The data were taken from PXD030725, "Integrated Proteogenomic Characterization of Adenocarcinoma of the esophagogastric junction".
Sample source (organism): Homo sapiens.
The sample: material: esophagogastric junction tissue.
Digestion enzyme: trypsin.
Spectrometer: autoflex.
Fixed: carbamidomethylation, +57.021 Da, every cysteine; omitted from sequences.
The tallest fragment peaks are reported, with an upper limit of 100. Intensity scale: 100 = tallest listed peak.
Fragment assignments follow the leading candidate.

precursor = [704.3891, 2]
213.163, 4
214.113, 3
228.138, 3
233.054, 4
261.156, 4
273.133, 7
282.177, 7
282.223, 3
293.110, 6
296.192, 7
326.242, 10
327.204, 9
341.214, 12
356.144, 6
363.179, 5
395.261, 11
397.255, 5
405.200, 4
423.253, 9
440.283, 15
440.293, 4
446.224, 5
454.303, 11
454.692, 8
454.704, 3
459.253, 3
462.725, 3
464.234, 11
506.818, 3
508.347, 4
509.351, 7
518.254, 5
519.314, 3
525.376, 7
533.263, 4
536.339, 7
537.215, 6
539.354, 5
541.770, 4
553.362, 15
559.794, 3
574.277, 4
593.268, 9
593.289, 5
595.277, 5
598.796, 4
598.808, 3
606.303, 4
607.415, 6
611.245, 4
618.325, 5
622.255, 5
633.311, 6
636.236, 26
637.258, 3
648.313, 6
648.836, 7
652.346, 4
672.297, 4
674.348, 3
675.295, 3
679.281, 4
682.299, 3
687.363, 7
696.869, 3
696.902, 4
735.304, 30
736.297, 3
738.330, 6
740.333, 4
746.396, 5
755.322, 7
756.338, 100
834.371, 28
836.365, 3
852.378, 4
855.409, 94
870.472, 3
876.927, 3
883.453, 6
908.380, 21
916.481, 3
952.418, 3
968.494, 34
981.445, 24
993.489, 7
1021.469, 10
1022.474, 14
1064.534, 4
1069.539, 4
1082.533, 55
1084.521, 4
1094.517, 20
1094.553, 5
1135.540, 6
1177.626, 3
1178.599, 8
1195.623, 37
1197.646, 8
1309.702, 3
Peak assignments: 213.163 -> b2; 293.110 -> int(YE); 326.242 -> b3; 327.204 -> int(NLV); 341.214 -> int(LLN); 423.253 -> b4-NH3; 440.283 -> b4; 446.224 -> y4-H2O; 454.303 -> int(LLNL); 464.234 -> y4; 525.376 -> a5; 533.263 -> y9-NH3++; 536.339 -> b5-NH3; 541.770 -> y9++; 553.362 -> b5; 593.268 -> y5; 738.330 -> y6-H2O; 756.338 -> y6; 855.409 -> y7; 968.494 -> y8; 1064.534 -> y9-H2O; 1082.533 -> y9; 1177.626 -> y10-H2O; 1178.599 -> y10-NH3; 1195.623 -> y10
Leading candidate: VLLNLVYETTDK, probability 99%
Mods: none
Formula: C64H106N14O21
Monoisotopic mass: 1406.7657 Da
Bond coverage: 7 of 11
Protein match: Anterior gradient protein 2 homolog (AGR2, O95994)
Position in protein: 105-116
Taxon: Homo sapiens
Peptide ends: one end was not made by the enzyme
Stretches of unproven order: V1-L2, T9-K12